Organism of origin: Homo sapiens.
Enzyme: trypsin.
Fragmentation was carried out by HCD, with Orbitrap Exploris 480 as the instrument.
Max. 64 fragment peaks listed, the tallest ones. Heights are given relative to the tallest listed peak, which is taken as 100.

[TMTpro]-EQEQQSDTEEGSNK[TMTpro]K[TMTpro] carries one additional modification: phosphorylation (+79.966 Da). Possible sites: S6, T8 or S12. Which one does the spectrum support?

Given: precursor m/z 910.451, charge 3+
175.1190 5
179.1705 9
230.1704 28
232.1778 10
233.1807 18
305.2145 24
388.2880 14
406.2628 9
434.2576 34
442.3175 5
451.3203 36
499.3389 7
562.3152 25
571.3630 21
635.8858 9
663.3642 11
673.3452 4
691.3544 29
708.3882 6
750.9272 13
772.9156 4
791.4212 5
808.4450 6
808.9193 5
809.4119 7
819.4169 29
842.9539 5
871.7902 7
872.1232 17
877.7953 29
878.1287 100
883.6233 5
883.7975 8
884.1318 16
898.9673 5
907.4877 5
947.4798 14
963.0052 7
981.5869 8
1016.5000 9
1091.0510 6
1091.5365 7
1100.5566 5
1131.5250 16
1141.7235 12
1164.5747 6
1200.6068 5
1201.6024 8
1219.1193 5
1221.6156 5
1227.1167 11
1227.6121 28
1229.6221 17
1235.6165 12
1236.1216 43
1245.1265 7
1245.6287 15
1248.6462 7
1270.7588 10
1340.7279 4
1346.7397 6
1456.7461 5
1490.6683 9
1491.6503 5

ion(s): y8^2 at 750.9272 and y9^2 at 808.4450 | fits: S6 | does not fit: T8. A fit to y5^2 at 571.3630, y8^2 at 750.9272 and y5 at 1141.7235 is obtained with S6 and not with S12. The modified site is S6, giving [TMTpro]-EQEQQS[Phospho]DTEEGSNK[TMTpro]K[TMTpro].

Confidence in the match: 98%
Fragment assignments: 451.3203 (y1), 883.6233 (y2), 442.3175 (y2^2), 499.3389 (y3^2), 1141.7235 (y5), 571.3630 (y5^2), 1270.7588 (y6), 635.8858 (y6^2), 750.9272 (y8^2), 808.4450 (y9^2), 434.2576 (b1), 562.3152 (b2), 691.3544 (b3), 819.4169 (b4), 947.4798 (b5), 842.9539 (y10-H3PO4^2), 673.3452 (b3-H2O), 1016.5000 (b6-H3PO4), 1131.5250 (b7-H3PO4), 1490.6683 (b10-H3PO4), 406.2628 (a1), 663.3642 (a3), 791.4212 (a4), 877.7953 (precursor-H3PO4^3), 305.2145 (whole tag)